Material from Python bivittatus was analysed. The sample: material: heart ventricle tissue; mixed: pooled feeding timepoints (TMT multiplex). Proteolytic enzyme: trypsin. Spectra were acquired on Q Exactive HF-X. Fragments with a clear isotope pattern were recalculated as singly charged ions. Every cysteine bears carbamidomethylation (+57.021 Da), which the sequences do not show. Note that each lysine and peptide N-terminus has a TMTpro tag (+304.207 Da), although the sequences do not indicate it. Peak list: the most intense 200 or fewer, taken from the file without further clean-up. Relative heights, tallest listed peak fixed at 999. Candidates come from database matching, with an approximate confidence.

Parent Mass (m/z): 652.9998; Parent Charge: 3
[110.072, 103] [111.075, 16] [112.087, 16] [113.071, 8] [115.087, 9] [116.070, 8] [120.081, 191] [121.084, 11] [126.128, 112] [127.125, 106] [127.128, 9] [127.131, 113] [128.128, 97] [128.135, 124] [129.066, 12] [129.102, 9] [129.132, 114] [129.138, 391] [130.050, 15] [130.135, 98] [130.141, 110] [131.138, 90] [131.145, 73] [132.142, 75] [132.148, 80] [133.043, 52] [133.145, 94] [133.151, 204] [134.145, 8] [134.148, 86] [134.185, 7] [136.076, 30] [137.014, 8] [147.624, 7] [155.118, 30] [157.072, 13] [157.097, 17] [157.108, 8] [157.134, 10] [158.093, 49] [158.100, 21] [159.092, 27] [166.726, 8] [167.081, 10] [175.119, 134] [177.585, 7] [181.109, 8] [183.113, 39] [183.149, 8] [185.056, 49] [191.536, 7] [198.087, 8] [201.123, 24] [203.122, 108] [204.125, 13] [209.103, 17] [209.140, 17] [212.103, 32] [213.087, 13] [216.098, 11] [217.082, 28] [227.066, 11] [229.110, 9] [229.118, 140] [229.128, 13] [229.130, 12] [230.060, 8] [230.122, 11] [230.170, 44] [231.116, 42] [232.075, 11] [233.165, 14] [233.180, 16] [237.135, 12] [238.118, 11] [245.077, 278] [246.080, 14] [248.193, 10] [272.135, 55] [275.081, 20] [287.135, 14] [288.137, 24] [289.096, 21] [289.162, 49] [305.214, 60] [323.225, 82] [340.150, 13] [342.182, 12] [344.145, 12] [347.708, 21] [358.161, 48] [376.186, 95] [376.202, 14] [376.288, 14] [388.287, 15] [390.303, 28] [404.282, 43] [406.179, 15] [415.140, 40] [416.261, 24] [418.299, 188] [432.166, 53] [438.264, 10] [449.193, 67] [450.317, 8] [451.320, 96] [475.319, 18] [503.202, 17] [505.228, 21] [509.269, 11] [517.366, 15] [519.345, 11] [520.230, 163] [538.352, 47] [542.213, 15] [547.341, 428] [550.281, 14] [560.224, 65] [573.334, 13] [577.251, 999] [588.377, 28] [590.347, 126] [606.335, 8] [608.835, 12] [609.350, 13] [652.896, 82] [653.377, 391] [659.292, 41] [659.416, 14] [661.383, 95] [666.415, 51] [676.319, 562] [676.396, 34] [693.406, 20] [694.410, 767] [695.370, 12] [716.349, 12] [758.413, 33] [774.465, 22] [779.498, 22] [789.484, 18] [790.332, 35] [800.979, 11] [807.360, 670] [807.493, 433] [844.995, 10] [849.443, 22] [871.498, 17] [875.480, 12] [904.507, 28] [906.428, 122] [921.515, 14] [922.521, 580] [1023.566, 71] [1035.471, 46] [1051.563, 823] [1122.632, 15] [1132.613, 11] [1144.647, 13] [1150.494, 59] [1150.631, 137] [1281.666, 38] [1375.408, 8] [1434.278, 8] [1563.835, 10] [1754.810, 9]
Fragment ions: y_1 at 175.119; y_2 at 289.162; y_3 at 449.193; y_4 at 520.230; y_5 at 577.251; y_6 at 676.319; y_7 at 807.360; y_8 at 906.428; y_9 at 1035.471; y_10 at 1150.494; b_1 at 418.299; b_2 at 547.341; b_3 at 694.410; b_4 at 807.493; b_5 at 922.521; b_6 at 1051.563; b_7 at 1150.631; b_8 at 1281.666; y_1-H2O at 157.108; y_1-NH3 at 158.093; y_2-NH3 at 272.135; y_3-NH3 at 432.166; y_4-NH3 at 503.202; y_5-NH3 at 560.224; y_6-NH3 at 659.292; y_7-NH3 at 790.332; b_3-H2O at 676.396; b_4-H2O at 789.484; b_5-H2O at 904.507; b_7-H2O at 1132.613; a_1 at 390.303; a_2 at 519.345; a_3 at 666.415; a_4 at 779.498; a_6 at 1023.566; a_7 at 1122.632; int GA at 129.066; int VG-CO at 129.102; int VG at 157.097; int LD-CO at 201.123; int VM-CO at 203.122; int DE-CO at 217.082; int DE-H2O at 227.066; int LD at 229.118; int VM at 231.116; int AC at 232.075; int DE at 245.077; int CN at 275.081; int MVG at 288.137; int GAC at 289.096; int LDE-H2O at 340.150; int DEV at 344.145; int LDE at 358.161; int FLD at 376.186; int EFLD at 505.228; Imm-R-NH3 at 112.087; Imm-F at 120.081; Imm-C(cam) at 133.043; intact tag at 305.214; reporter ion at 126.128; reporter ion at 127.125; reporter ion at 127.128; reporter ion at 127.131; reporter ion at 128.128; reporter ion at 128.135; reporter ion at 129.132; reporter ion at 129.138; reporter ion at 130.135; reporter ion at 130.141; reporter ion at 131.138; reporter ion at 131.145; reporter ion at 132.142; reporter ion at 132.148; reporter ion at 133.145; reporter ion at 133.151; reporter ion at 134.145; reporter ion at 134.148; Imm-F iso1 at 121.084; int VM-CO iso1 at 204.125; int DE iso1 at 246.080
Candidates:
1) IEFLDEVMVGACNR, probability 0.99
Mods: only the fixed ones
Molecular formula: C78[13C]7H138N20[15N]2O26S2
Monoisotopic mass: 1955.9770 Da
Explained intensity: 82%
Bonds covered: 13 of 13
Protein: Probable D-lactate dehydrogenase, mitochondrial (LDHD, A0A9F2NR12)
Residues: 272-285
Order not fixed by the main ion series: none